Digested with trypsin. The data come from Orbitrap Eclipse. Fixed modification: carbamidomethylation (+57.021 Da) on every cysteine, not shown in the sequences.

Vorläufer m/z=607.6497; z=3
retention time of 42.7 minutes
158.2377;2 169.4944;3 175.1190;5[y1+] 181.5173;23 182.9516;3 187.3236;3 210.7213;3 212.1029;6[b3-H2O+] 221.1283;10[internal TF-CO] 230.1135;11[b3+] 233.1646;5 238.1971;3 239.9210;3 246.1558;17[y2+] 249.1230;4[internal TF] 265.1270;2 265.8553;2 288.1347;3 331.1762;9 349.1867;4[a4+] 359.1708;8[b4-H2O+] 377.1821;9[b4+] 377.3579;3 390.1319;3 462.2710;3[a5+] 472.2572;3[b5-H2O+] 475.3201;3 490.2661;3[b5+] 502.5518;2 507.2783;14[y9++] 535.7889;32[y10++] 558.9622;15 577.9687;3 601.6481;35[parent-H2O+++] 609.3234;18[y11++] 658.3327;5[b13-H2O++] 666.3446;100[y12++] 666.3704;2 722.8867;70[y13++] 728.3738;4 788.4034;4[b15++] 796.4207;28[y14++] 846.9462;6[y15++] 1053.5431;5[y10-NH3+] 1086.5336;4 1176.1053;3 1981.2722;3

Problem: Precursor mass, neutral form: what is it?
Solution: That works out to 1819.927 Da: (m/z − 1.00728) × 3.

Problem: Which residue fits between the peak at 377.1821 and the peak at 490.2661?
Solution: Observed difference: 113.0840. Matching residue: leucine or isoleucine (L/I). Residue mass: 113.0841.

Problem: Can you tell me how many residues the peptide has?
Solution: The peptide is 17 residues long.

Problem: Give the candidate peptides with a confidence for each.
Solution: AGTFINFGPTGNRLEAR
Confidence: 0.99

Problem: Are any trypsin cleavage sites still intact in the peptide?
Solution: The enzyme failed to cut after R13, giving a count of 1.

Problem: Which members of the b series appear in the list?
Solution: b3, b4, b5 and b15.

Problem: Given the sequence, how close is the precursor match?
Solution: That is an error of -3.1 ppm, since the calculated m/z is 607.6516.